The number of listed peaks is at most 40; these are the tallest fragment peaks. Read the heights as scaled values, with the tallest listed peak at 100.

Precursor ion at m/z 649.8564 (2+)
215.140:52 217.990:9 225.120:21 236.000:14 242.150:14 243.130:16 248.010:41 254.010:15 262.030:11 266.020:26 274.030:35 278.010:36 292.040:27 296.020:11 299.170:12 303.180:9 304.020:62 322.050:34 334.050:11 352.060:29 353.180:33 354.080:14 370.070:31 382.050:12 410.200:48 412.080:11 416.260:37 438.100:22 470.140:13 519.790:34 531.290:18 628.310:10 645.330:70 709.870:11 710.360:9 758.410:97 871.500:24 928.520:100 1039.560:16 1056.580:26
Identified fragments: y2 = 303.18, y3 = 416.26, y4 = 531.29, y5 = 645.33, y6 = 758.41, y7 = 871.50, y8 = 928.52, y9 = 1056.58, b2 = 243.13, y5-NH3 = 628.31, y9-NH3 = 1039.56, y9-H2O++ = 519.79, b2-H2O = 225.12, b3-H2O = 353.18, b4-H2O = 410.20, a2 = 215.14, int LQ = 242.15, int LQG = 299.17
Likeliest peptide: ELQGLINDLQR, 0.99
Modified residues: none
Formula: C55H95N17O19
Intensity explained: 57%
Bond coverage: 8 of 10
Species: Rattus norvegicus
Neutral mass: 1297.698 Da

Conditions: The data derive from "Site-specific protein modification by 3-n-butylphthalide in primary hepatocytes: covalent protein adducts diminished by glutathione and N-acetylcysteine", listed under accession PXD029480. Origin (species): Rattus norvegicus. The digest was prepared with trypsin. Analysis was carried out on Q Exactive HF-X.